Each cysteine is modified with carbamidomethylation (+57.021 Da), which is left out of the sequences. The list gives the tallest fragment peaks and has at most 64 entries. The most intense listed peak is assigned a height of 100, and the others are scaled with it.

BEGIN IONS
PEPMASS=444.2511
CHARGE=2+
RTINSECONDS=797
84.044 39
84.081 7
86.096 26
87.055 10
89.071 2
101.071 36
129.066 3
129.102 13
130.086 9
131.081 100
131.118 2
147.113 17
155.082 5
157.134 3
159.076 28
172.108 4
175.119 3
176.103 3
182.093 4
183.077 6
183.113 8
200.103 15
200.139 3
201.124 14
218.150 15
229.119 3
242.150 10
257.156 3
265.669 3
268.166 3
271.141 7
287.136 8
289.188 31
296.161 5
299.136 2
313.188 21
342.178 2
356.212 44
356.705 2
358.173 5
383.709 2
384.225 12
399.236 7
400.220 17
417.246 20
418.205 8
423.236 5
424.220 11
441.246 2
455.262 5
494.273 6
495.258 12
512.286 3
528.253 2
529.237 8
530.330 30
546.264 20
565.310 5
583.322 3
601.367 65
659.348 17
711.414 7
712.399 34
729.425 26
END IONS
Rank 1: SAQALQAAK [very strong]
Mods: none
Explained intensity: 74%
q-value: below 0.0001
From protein: Uncharacterized protein (KIW84_073813, A0A9D4ZW25)
Position in protein: 180-188
Neutral mass: 886.488 Da
Fragment assignments: imm(Q-NH3) (84.044); imm(K-NH3) (84.081); imm(L/I) (86.096); imm(Q) (101.071); y1-H2O (129.102); y1-NH3 (130.086); a2 (131.081); y1 (147.113); b2 (159.076); AQ-CO internal (172.108); AQ internal (200.103); y2-H2O (200.139); y2-NH3 (201.124); y2 (218.150); LQ internal (242.150); y5-NH3 2+ (257.156); y5 2+ (265.669); AQA internal (271.141); b3 (287.136); y3 (289.188); QAL internal (313.188); y7-NH3 2+ (356.705); b4 (358.173); AQAL internal (384.225); y4-H2O (399.236); y4-NH3 (400.220); y4 (417.246); QALQ internal (441.246); y5 (530.330); y6 (601.367); y7-NH3 (712.399); y7 (729.425)

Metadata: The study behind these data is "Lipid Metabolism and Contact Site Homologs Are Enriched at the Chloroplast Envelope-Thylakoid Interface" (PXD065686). Origin (species): Lathyrus oleraceus. The peptides come from proteins digested with trypsin. For these measurements the instrument was Orbitrap Eclipse.